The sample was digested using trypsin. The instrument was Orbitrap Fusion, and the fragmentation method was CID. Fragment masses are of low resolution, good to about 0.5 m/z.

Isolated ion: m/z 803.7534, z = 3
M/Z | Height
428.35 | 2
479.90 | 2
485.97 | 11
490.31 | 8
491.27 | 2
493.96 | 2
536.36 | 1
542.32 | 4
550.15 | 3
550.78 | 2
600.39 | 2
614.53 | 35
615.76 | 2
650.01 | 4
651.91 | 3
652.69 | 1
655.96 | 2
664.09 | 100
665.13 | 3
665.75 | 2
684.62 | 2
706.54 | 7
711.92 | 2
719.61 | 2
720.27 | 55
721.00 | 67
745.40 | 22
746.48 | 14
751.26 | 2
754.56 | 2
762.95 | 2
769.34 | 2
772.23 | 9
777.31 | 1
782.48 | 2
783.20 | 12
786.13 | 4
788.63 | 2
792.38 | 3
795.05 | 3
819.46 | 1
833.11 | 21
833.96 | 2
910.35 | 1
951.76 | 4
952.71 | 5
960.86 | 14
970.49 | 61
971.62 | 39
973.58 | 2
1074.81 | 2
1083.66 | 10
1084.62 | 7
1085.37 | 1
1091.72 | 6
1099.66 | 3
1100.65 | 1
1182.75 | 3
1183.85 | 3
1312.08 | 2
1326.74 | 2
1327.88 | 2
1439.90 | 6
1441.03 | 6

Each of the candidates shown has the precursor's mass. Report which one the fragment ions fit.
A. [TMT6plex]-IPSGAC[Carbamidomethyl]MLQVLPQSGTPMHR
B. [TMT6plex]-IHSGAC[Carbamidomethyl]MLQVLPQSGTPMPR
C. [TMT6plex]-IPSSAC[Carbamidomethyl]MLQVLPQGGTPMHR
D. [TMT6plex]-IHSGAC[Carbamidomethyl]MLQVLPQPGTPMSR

Answer: D, [TMT6plex]-IHSGAC[Carbamidomethyl]MLQVLPQPGTPMSR.

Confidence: very strong
Peak assignments:
y9++	485.97
y4+	490.31
y4+ isotope	491.27
b7++	493.96
y10++	542.32
b9++	614.53
y12++	655.96
b10++	664.09
b11++	720.27
y7+	745.40
b13++	833.11
b16++	960.86
y9+	970.49
y9+ isotope	971.62
y10+	1083.66
y10+ isotope	1084.62
b8+	1099.66
b8+ isotope	1100.65
y11+	1182.75
b10+	1326.74
b11+	1439.90
b11+ isotope	1441.03